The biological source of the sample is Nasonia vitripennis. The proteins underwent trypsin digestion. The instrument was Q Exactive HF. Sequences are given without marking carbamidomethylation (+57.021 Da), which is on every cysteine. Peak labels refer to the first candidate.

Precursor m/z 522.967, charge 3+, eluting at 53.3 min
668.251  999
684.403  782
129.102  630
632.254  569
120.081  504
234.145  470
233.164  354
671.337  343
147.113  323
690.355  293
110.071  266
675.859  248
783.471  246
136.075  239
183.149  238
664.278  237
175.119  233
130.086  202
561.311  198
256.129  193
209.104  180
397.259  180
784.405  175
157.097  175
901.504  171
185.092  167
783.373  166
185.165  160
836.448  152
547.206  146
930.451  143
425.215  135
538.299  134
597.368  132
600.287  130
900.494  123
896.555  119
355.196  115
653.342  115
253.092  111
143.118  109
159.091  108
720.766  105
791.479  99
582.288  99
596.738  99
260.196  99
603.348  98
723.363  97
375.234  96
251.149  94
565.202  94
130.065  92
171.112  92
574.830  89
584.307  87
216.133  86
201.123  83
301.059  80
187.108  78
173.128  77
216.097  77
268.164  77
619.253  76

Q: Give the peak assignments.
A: 147.11 y1 +K; 260.20 y2 +L; 397.26 y3 +H; 597.37 y5 +TV; 684.40 y6 +S; 783.47 y7 +V; 896.56 y8 +L; 185.09 b2 +SP; 256.13 b3 +A; 355.20 b4 +V; 671.34 b8; 129.10 y1-18; 130.09 y1-17; 582.29 b7-18; 157.10 a2; 268.16 internal-PAV; 425.22 internal-STVH; 110.07 Imm-H

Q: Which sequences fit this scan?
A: SPAVSSAALVSTVHLK (0.99)

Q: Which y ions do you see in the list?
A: y1, y2, y3, y5, y6, y7 and y8.

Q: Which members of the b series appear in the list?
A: b2, b3, b4 and b8.